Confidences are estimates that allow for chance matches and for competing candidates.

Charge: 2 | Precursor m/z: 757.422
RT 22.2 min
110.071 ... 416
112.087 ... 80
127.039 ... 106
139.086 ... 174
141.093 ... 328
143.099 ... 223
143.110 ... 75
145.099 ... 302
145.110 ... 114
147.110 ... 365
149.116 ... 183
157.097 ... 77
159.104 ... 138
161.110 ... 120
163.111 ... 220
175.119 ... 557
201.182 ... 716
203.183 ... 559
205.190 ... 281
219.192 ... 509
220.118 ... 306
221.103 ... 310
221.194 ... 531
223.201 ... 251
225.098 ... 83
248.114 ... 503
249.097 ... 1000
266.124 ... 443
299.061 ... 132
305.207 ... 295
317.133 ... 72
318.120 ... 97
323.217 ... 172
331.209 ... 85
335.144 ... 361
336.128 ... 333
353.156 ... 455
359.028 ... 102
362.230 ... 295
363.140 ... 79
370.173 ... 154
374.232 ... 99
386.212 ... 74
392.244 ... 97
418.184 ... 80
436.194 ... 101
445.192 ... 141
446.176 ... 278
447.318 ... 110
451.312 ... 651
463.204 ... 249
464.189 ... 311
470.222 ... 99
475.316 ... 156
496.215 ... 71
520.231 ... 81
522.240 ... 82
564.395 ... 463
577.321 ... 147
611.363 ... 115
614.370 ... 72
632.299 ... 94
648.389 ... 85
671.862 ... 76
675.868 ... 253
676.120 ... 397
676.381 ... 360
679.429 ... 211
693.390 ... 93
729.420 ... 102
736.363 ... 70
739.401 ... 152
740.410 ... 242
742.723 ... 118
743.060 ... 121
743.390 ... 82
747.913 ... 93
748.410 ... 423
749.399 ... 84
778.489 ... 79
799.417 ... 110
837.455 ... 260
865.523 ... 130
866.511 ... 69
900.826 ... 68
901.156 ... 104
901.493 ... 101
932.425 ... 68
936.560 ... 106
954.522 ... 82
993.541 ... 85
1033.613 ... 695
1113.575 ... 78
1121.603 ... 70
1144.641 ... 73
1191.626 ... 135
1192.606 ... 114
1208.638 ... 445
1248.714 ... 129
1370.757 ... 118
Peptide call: QHSQPASVDLK[+304.2054]
Match confidence: 99%
Mods: an iTRAQ 8-plex tag on K11 | Cleavages seen: 10 of 10 | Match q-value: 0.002 | Protein's organism: Penaeus vannamei
Ion assignments:
  110.07 immonium H
  248.11 b2-H2O
  249.10 b2-NH3
  266.12 b2
  335.14 b3-H2O
  336.13 b3-NH3
  353.16 b3
  451.31 y1
  463.20 b4-H2O
  464.19 b4-NH3
  470.22 internal PASVD
  564.40 y2
  679.43 y3
  693.39 y10^2+
  748.41 prec-H2O^2+
  778.49 y4
  865.52 y5
  932.43 b9-H2O
  936.56 y6
  1033.61 y7
  1144.64 y8-NH3
  1248.71 y9

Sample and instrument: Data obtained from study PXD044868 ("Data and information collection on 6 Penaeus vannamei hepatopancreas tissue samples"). The sample under study is from Penaeus vannamei. Sample conditions: material: hepatopancreas; treatment: white spot syndrome virus infection; time: 12 h post infection. Digest: trypsin. Instrument used: Q Exactive HF.